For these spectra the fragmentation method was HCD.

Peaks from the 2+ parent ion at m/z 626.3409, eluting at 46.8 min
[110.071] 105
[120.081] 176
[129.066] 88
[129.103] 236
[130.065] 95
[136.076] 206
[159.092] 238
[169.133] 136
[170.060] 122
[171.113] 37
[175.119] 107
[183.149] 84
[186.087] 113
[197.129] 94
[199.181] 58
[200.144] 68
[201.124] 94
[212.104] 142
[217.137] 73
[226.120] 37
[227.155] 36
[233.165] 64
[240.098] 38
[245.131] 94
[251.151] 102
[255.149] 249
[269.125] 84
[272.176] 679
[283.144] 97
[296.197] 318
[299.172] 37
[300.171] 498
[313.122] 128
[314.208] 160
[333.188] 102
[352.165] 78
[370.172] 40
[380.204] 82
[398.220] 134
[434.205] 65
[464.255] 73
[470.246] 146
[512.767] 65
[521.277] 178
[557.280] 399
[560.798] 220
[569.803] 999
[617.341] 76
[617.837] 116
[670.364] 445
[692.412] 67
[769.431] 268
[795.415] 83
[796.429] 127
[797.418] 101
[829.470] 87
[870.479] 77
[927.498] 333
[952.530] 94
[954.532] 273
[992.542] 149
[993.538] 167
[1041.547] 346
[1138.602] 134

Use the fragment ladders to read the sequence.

The precursor's neutral mass is 1250.667 Da, given m/z 626.3409 and charge 2+.

The y series goes from the C-terminus, and its starting value is water plus a proton (19.018):
y1 175.119: +156.101 = R
y3 333.188: +158.069 = maybe A + S, or G + T; order not shown
y4 470.246: +137.058 = H
y5 557.280: +87.034 = S
y6 670.364: +113.084 = L/I
y7 769.431: +99.067 = V
y8 870.479: +101.048 = T
y9 927.498: +57.019 = G
y10 1041.547: +114.049 = N
y11 1138.602: +97.055 = P
Subtract the last y ion from the whole peptide (MH+): 113.07 = L/I

These steps get as far as LPNGTVLSH(158.069 Da)R, leaving the gaps open. Leu and Ile weigh the same, so both are written L.

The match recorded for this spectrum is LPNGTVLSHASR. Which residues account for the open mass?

158.069 = AS (calculated 158.069)
The peptide's calculated mass is 1250.673 Da.

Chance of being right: 90%
Annotation: 110.071 [H immonium], 175.119 [y1], 183.149 [a2], 201.124 [internal TV], 212.104 [internal PN], 269.125 [internal PNG], 296.197 [internal TVL-H2O], 314.208 [internal TVL], 333.188 [y3], 370.172 [internal PNGT], 464.255 [y9++], 470.246 [y4], 512.767 [y10-NH3++], 521.277 [y10++], 557.280 [y5], 560.798 [y11-H2O++], 569.803 [y11++], 617.341 [precursor-H2O++], 617.837 [precursor-NH3++], 670.364 [y6], 769.431 [y7], 870.479 [y8], 927.498 [y9], 1041.547 [y10], 1138.602 [y11]